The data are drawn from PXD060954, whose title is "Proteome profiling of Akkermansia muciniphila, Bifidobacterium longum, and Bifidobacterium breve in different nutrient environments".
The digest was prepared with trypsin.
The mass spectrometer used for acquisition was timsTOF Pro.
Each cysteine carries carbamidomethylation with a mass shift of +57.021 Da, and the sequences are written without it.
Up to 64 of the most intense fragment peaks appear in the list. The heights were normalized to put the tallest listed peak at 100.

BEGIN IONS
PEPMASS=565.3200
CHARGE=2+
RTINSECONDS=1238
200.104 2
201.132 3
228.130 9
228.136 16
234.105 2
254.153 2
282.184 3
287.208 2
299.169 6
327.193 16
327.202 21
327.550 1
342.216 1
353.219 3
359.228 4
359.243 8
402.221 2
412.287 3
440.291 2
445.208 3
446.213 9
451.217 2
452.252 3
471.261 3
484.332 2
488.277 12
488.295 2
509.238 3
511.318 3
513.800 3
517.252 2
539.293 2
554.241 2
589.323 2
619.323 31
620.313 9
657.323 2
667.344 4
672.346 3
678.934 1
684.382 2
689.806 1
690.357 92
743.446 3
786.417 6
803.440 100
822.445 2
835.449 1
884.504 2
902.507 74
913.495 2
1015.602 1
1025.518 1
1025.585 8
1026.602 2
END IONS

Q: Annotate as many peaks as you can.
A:
* 359.243 = y3
* 488.277 = y4
* 619.323 = y5
* 690.357 = y6
* 803.440 = y7
* 402.221 = y7++
* 902.507 = y8
* 1015.602 = y9
* 228.136 = b2
* 327.202 = b3
* 440.291 = b4
* 511.318 = b5
* 884.504 = b8
* 342.216 = y3-NH3
* 471.261 = y4-NH3
* 672.346 = y6-H2O
* 786.417 = y7-NH3
* 445.208 = LAME internal

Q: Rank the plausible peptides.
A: {"NIVLAMELAR": "secure, 99%"}